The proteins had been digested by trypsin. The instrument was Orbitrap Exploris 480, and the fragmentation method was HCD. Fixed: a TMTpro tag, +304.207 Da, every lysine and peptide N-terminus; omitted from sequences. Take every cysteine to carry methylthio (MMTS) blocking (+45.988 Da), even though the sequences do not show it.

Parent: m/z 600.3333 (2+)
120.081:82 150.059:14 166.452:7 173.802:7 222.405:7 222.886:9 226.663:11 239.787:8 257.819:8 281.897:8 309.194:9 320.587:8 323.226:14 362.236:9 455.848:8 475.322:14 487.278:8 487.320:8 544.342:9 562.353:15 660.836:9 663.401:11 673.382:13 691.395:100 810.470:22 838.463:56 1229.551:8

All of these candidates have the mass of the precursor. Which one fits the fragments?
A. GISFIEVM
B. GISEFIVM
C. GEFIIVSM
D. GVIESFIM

The answer is B. Totals of matched b and y ions: 4 for A, 6 for B, 2 for C and 2 for D.

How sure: 0.99
Fragment ions: 120.08 (imm F); 150.06 (y1); 362.24 (b1); 475.32 (b2); 544.34 (b3-H2O); 562.35 (b3); 663.40 (a4); 673.38 (b4-H2O); 691.40 (b4); 810.47 (a5); 838.46 (b5)